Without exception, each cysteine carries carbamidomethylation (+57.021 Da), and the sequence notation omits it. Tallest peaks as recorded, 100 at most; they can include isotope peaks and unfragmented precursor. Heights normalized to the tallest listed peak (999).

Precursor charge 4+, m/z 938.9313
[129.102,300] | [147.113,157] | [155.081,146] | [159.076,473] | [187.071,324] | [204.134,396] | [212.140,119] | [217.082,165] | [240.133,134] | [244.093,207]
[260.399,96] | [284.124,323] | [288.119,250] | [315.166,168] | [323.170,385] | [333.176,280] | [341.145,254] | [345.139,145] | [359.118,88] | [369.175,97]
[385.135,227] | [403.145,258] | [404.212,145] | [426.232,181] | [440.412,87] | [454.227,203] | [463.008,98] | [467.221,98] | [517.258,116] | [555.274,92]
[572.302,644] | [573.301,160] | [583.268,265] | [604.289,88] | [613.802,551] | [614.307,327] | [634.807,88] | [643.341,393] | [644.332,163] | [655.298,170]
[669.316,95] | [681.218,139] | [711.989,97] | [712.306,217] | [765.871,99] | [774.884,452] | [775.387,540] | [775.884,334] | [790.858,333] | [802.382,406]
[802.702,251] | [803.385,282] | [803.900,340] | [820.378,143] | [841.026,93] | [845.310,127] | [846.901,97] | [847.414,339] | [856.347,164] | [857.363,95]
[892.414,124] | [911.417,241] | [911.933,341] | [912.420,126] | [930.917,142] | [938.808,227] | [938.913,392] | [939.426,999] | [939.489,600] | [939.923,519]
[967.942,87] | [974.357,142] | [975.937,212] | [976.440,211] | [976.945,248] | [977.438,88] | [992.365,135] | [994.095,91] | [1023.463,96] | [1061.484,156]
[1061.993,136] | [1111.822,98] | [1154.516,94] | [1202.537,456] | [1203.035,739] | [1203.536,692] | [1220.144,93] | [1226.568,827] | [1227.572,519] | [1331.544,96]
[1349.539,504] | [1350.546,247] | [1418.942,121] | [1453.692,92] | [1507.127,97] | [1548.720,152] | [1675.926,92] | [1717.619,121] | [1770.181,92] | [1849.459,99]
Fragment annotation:
* 147.113 = y1 +K
* 204.134 = y2 +G
* 333.176 = y3 +E
* 404.212 = y4 +A
* 572.302 = y6 +PA
* 643.341 = y7 +A
* 613.802 = y13++
* 774.884 = y16++ +PPQ
* 846.901 = y18++ +SG
* 892.414 = y36++++
* 187.071 = b2 +DA
* 288.119 = b3 +T
* 403.145 = b4 +D
* 129.102 = y1-H2O
* 315.166 = y3-H2O
* 555.274 = y6-NH3
* 669.316 = y14-NH3++
* 765.871 = y16-H2O++
* 385.135 = b4-H2O
* 974.357 = b10-H2O
* 159.076 = a2
* 240.133 = int(APA)
* 244.093 = int(GEG)
* 284.124 = int(PGE)
* 323.170 = int(PPQ)
* 341.145 = int(PGEG)
* 345.139 = int(TDQ)
* 369.175 = int(PAAE)
* 454.227 = int(PGEGL)
* 583.268 = int(PGEGLE)
* 573.301 = y6 M+1
* 614.307 = y13++ M+1
* 775.387 = y16++ M+1
* 775.884 = y16++ M+2
Best hit: DATDQSGSTEKTQPGEGLEESGPPQPGGKEDAPAAEGK
Conf.: 90%
Modifications: none; Elemental formula: C153H242N44O66; Theoretical neutral mass: 3751.6933 Da; Error: +0.7 ppm; Matched intensity: 38%; Bond coverage: 12 of 37; Organism: Homo sapiens

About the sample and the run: Organism of origin: Homo sapiens. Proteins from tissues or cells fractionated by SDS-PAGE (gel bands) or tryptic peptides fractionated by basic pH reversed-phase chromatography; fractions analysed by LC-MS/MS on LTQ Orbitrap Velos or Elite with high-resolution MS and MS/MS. Conditions of this sample: clinical group: histologically normal; time: fetal; material: liver; extract: basic reversed-phase peptide fractionation; method: basic reversed-phase fractionation, LTQ Orbitrap Elite; fraction: 18. The digestion used trypsin. The data were collected using HCD fragmentation.